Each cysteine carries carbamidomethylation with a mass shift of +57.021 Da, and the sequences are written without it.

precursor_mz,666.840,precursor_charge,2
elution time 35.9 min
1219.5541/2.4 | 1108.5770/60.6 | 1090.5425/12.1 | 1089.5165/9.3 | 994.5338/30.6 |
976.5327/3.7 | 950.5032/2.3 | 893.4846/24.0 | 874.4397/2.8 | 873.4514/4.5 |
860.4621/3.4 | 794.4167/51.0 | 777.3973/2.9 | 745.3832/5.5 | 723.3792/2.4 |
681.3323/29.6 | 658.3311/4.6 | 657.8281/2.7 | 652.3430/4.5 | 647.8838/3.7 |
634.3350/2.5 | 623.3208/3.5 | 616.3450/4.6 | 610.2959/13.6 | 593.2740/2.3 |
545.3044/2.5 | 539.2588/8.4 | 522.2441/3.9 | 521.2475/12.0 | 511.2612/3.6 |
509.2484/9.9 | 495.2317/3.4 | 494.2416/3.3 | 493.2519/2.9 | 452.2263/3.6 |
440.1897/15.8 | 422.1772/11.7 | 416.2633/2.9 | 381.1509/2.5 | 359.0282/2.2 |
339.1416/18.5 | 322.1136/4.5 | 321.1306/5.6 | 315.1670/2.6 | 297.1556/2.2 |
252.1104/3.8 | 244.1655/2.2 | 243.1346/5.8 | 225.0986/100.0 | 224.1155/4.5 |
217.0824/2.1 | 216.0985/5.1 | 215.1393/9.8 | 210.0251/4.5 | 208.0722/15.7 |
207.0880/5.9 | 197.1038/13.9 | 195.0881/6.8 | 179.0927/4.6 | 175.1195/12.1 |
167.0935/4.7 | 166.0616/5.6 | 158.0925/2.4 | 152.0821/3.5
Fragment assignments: 225.0986: b2, 1108.5770: y11, 794.4167: y8, 994.5338: y10, 681.3323: y7, 893.4846: y9, 339.1416: b3, 440.1897: b4, 197.1038: a2, 610.2959: y6, 175.1195: y1, 521.2475: b5-H2O, 422.1772: b4-H2O, 509.2484: y5, 539.2588: b5, 207.0880: b2-H2O, 321.1306: b3-H2O, 216.0985: int(NT), 658.3311: parent-NH3++, 652.3430: b6, 322.1136: b3-NH3, 511.2612: a5, 452.2263: y4, 777.3973: y8-NH3, 657.8281: parent-H2O++, 315.1670: int(NTV), 634.3350: b6-H2O, 723.3792: b7, 158.0925: y1-NH3, 593.2740: y6-NH3, 297.1556: int(NTV-H2O)
Possible peptides: {"AH[+15.9949]NTVLATGGYGR": "65%"}

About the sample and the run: Proteins were proteolysed with trypsin. The instrument used was Q Exactive.